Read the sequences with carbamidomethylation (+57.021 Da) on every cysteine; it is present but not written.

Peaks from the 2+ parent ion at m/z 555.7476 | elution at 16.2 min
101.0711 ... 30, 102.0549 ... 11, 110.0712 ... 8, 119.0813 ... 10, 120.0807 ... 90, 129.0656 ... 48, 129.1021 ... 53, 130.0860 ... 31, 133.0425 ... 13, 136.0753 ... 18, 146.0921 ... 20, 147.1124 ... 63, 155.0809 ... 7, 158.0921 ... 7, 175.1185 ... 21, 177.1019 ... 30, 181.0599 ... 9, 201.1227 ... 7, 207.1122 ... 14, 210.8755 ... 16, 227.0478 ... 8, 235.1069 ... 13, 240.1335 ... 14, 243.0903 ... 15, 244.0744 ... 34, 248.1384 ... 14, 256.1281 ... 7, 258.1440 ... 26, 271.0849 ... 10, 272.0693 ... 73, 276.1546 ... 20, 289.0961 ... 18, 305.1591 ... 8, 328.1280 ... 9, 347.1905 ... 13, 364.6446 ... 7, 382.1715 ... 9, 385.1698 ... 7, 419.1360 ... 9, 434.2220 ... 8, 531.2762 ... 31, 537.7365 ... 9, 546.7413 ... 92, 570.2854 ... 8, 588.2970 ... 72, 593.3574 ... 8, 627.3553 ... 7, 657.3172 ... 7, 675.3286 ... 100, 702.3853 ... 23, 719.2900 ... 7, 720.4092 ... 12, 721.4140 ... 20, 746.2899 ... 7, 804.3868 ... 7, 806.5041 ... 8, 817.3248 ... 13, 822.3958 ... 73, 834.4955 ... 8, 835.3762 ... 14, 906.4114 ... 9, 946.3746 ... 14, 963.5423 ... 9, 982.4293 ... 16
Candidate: QCFSGPSAEK (99%)
Mods: only the fixed ones
Formula: C46H71N13O17S
Calculated monoisotopic mass: 1109.4812 Da
Error: -0.5 ppm
Share of listed intensity explained: 68%
Backbone bonds with an ion: 9 of 9
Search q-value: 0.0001
Neutral mass: 1109.481 Da
Residues whose order the peaks leave open: none
Ion assignments:
147.1124  y1+ +K
276.1546  y2+ +E
347.1905  y3+ +A
434.2220  y4+ +S
531.2762  y5+ +P
588.2970  y6+ +G
675.3286  y7+ +S
822.3958  y8+ +F
982.4293  y9+ +C
289.0961  b2+ +QC
129.1021  y1-H2O+
130.0860  y1-NH3+
258.1440  y2-H2O+
570.2854  y6-H2O+
657.3172  y7-H2O+
804.3868  y8-H2O+
271.0849  b2-H2O+
272.0693  b2-NH3+
419.1360  b3-NH3+
746.2899  b7-H2O+
817.3248  b8-H2O+
946.3746  b9-H2O+
101.0711  a1+
546.7413  precursor-H2O++
155.0809  internal GP
207.1122  internal FS-CO
235.1069  internal FS
256.1281  internal PSA
385.1698  internal PSAE
102.0549  immonium E
120.0807  immonium F
133.0425  immonium C(cam)

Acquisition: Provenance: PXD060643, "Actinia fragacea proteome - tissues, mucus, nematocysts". The sample derives from Actinia fragacea. The digesting enzyme was trypsin. Data were collected on Q Exactive HF.